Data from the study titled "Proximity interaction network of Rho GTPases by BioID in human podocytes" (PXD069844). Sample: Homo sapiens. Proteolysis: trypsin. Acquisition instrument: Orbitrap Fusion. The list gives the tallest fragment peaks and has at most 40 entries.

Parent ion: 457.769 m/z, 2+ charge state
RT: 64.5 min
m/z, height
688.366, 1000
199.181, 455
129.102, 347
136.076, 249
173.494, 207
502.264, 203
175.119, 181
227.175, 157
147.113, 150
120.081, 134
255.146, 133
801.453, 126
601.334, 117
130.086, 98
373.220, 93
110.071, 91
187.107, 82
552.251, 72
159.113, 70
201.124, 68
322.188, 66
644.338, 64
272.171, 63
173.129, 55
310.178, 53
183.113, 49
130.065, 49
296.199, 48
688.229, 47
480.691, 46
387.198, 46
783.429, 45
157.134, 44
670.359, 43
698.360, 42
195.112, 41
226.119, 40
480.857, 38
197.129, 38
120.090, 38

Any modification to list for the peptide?
No, none to report.

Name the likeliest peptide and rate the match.
LLSVETPR (0.99)

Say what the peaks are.
175.119 y1, 272.171 y2, 373.220 y3, 502.264 y4, 601.334 y5, 688.366 y6, 801.453 y7, 227.175 b2, 255.146 y2-NH3, 670.359 y6-H2O, 783.429 y7-H2O, 296.199 b3-H2O, 199.181 a2, 159.113 int. SV-CO, 173.129 int. LS-CO, 183.113 int. LS-H2O, 187.107 int. SV, 201.124 int. LS

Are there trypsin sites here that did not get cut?
The peptide contains none.

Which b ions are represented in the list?
b2.

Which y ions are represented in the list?
y1, y2, y3, y4, y5, y6 and y7.

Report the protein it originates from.
Death-associated protein kinase 1 (DAPK1, P53355), residues 1048 to 1055.